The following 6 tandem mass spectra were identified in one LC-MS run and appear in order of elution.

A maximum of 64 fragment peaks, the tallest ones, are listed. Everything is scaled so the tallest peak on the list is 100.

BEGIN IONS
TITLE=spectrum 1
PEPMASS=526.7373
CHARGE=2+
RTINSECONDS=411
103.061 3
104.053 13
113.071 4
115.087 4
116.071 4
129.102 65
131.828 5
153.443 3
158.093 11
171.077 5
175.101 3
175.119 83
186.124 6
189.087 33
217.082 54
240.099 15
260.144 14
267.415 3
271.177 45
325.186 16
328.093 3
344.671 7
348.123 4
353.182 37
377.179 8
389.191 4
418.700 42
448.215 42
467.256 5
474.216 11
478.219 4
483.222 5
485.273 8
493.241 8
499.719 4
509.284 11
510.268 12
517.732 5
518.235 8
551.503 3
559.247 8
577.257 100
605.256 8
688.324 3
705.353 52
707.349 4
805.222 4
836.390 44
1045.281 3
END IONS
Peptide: SEMKEASDR [0.99]
Theoretical neutral mass: 1051.4604 Da; Error: -0.4 ppm; Measured neutral mass: 1051.460 Da
Fragment ions:
  175.119 y1
  377.179 y3
  448.215 y4
  577.257 y5
  705.353 y6
  353.182 y6^2
  836.390 y7
  418.700 y7^2
  483.222 y8^2
  217.082 b2
  348.123 b3
  605.256 b5
  158.093 y1-NH3
  559.247 y5-H2O
  688.324 y6-NH3
  344.671 y6-NH3^2
  474.216 y8-H2O^2
  189.087 a2
  517.732 precursor-H2O^2
  260.144 internal MK
  104.053 imm. M

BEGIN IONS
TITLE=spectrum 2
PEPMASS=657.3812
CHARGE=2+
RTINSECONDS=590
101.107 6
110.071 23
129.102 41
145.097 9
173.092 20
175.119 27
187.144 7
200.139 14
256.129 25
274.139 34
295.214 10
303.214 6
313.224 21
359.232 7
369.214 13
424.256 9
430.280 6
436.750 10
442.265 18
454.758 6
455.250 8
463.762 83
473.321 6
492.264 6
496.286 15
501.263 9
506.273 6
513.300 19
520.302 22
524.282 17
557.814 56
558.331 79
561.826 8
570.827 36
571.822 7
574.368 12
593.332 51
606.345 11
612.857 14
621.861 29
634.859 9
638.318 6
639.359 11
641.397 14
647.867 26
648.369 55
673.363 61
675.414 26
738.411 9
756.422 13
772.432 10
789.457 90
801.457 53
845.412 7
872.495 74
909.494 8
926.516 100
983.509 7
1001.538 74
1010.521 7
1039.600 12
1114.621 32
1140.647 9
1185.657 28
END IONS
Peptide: KAIEAKDGAALRA [0.99]
Theoretical neutral mass: 1312.7463 Da; Error: +1.2 ppm; Measured neutral mass: 1312.748 Da
Fragment ions:
  430.280 y4
  558.331 y6
  673.363 y7
  801.457 y8
  872.495 y9
  436.750 y9^2
  1001.538 y10
  1114.621 y11
  557.814 y11^2
  1185.657 y12
  593.332 y12^2
  200.139 b2
  313.224 b3
  442.265 b4
  513.300 b5
  641.397 b6
  756.422 b7
  612.857 b12^2
  492.264 y10-H2O^2
  295.214 b3-H2O
  424.256 b4-H2O
  738.411 b7-H2O
  101.107 a1
  648.369 precursor-H2O^2

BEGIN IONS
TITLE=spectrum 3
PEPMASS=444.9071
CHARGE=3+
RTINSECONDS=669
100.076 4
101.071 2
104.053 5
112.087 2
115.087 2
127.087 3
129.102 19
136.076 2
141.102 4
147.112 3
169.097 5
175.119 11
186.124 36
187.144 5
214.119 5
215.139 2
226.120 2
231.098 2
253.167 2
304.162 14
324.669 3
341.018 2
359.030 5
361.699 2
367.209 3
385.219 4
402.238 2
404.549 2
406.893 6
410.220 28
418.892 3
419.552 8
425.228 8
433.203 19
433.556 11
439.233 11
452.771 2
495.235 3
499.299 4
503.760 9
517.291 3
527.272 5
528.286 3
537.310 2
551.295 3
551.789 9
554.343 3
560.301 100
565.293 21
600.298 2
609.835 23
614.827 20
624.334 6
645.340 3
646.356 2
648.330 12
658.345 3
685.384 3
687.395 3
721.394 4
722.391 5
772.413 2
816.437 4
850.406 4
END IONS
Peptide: NVLRAMSKEER [0.99]
Theoretical neutral mass: 1331.6980 Da; Error: +1.1 ppm; Measured neutral mass: 1331.699 Da
Fragment ions:
  175.119 y1
  304.162 y2
  433.203 y3
  648.330 y5
  324.669 y5^2
  850.406 y7
  503.760 y8^2
  560.301 y9^2
  609.835 y10^2
  406.893 y10^3
  214.119 b2
  554.343 b5
  685.384 b6
  772.413 b7
  551.295 y9-H2O^2
  551.789 y9-NH3^2
  537.310 b5-NH3
  186.124 a2
  439.233 precursor-NH3^3
  104.053 imm. M
  112.087 imm. R-NH3

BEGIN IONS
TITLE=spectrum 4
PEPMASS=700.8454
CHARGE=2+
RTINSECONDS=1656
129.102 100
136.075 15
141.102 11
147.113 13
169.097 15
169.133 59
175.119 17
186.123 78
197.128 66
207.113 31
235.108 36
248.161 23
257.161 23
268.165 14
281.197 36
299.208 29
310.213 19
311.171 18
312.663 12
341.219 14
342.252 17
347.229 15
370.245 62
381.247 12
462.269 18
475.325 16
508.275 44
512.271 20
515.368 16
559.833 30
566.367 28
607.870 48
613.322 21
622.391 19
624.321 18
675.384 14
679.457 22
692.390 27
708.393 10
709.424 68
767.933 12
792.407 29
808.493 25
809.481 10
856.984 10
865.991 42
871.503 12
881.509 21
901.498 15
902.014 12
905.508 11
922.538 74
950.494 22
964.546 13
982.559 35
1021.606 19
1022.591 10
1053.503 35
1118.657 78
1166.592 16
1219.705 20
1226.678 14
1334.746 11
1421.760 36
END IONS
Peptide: AYLCGGGASLPYTK [0.90]
Theoretical neutral mass: 1399.6806 Da; Error: -3.1 ppm; Measured neutral mass: 1399.676 Da
Fragment ions:
  147.113 y1
  248.161 y2
  508.275 y4
  708.393 y6
  950.494 y10
  1053.503 y11
  1166.592 y12
  235.108 b2
  129.102 y1-H2O
  207.113 a2
  136.075 imm. Y
Likely interfering peptide: GKIAPVISDTPVNVSFKVTK/3 at m/z 700.74, with b2 186.123, b3 299.208, y3 347.229, b4 370.245, y4 475.325, b6 566.367, y5 622.391, y6 709.424, y7 808.493, b9 881.509, y8 922.538, b10 982.559, y9 1021.606, y10 1118.657, y11 1219.705, y13 1421.760

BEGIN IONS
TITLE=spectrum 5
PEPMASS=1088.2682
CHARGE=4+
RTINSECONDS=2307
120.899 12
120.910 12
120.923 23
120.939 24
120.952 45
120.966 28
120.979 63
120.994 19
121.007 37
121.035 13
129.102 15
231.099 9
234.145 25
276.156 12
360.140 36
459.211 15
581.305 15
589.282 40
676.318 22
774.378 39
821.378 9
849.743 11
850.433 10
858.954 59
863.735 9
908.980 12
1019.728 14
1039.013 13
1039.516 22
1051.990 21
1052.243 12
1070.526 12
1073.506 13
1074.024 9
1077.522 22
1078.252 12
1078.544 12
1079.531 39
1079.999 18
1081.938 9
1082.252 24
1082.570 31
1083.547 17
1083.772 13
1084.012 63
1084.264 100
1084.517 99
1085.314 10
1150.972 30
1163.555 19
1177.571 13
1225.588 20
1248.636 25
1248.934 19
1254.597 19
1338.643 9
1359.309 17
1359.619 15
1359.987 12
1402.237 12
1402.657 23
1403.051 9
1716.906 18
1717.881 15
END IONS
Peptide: RETASFEALRPSSDMVGLEHAFNLATRENEEWSPSEEK [0.90]
Theoretical neutral mass: 4349.0295 Da; Error: +3.3 ppm; Measured neutral mass: 4349.044 Da
Fragment ions:
  276.156 y2
  589.282 y5
  676.318 y6
  821.378 b7
  581.305 b10^2
  774.378 b14^2
  1039.013 b19^2
  1039.516 b28^3
  1077.522 b29^3
  1163.555 b31^3
  1225.588 b32^3
  1254.597 b33^3
  129.102 y1-H2O
  1083.772 precursor-H2O^4
  1084.012 precursor-NH3^4
  1084.264 precursor-NH3^4 13C
  1084.517 precursor-NH3^4 13C2

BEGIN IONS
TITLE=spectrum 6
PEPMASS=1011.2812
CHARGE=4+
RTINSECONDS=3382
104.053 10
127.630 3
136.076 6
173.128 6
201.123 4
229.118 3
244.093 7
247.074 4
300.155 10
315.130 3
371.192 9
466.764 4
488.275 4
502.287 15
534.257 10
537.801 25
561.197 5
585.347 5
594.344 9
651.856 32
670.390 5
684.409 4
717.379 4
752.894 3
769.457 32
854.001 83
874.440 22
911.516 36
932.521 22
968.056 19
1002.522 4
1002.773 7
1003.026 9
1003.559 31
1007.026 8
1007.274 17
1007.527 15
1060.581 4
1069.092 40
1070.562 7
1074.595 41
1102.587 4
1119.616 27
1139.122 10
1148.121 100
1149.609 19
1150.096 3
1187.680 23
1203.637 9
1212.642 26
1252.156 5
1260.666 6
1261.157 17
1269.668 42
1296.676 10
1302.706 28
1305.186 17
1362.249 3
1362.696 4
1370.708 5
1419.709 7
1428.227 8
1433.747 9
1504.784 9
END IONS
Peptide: SLAERIVYAAIDMANEGTDSIDPLEVITRAIENAKPR [0.99]
Theoretical neutral mass: 4041.0841 Da; Error: +2.9 ppm; Measured neutral mass: 4041.096 Da
Fragment ions:
  585.347 y5
  684.409 y12^2
  854.001 y15^2
  911.516 y16^2
  968.056 y17^2
  1069.092 y19^2
  1119.616 y20^2
  1148.121 y21^2
  1212.642 y22^2
  1269.668 y23^2
  1305.186 y24^2
  1370.708 y25^2
  1428.227 y26^2
  201.123 b2
  670.390 b6
  769.457 b7
  932.521 b8
  466.764 b8^2
  1003.559 b9
  502.287 b9^2
  1074.595 b10
  537.801 b10^2
  1187.680 b11
  594.344 b11^2
  1302.706 b12
  651.856 b12^2
  1433.747 b13
  717.379 b13^2
  1504.784 b14
  752.894 b14^2
  874.440 b16^2
  1060.581 y19-NH3^2
  1139.122 y21-H2O^2
  1203.637 y22-H2O^2
  1260.666 y23-H2O^2
  1261.157 y23-NH3^2
  1296.676 y24-NH3^2
  1419.709 y26-NH3^2
  173.128 a2
  1007.026 precursor-NH3^4
  229.118 internal ID
  244.093 internal NE
  247.074 internal DM
  300.155 internal AID
  315.130 internal ANE
  371.192 internal AAID
  104.053 imm. M
  136.076 imm. Y
  1007.274 precursor-NH3^4 13C
  1007.527 precursor-NH3^4 13C2

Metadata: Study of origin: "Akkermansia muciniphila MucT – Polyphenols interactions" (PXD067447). Taxon: Akkermansia muciniphila ATCC BAA-835. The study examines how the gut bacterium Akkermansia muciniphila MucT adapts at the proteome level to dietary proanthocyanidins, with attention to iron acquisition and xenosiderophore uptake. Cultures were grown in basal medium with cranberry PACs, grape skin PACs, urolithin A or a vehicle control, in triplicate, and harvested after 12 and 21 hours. Experimental condition: strain: MucT (ATCC BAA-835); material: cells; medium: basal medium; treatment: vehicle control; time: 12 h. Protein digestion was performed with trypsin. Fragmentation was carried out by HCD, with Orbitrap Exploris 480 as the instrument.